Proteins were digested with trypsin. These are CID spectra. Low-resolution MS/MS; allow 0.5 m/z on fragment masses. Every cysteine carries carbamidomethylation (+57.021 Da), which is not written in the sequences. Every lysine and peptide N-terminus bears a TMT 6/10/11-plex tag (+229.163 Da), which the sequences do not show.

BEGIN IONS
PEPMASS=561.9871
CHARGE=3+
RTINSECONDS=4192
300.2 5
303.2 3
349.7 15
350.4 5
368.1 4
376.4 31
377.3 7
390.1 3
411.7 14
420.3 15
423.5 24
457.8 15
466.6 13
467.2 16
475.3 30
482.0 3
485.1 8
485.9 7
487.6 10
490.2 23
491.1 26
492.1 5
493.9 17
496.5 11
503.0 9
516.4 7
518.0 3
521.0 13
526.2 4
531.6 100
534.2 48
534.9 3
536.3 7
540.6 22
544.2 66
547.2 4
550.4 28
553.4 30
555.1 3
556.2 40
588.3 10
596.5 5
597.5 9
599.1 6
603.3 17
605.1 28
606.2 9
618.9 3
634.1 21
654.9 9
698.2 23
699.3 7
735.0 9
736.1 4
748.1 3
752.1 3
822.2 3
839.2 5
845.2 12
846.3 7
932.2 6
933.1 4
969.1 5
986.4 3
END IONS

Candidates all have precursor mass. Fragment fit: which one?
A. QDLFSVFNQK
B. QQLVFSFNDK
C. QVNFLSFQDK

Candidate B. In terms of matched b and y ions, the counts are 2 for A, 14 for B and 4 for C.

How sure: 0.99
Annotated peaks:
  376.4 y1 or y4++
  420.3 y5++
  423.5 b5++
  457.8 b6-H2O++
  466.6 b6++
  491.1 y2
  492.1 y2 M+1
  493.9 y6++
  534.2 y7-H2O++
  540.6 b7++
  556.2 prec-H2O+++
  588.3 b8-H2O++ or y3-NH3
  597.5 b8++
  605.1 y3
  606.2 y3 M+1
  654.9 b9++ or y9-H2O++
  698.2 b4
  699.3 b4 M+1
  752.1 y4
  839.2 y5
  845.2 b5
  846.3 b5 M+1
  986.4 y6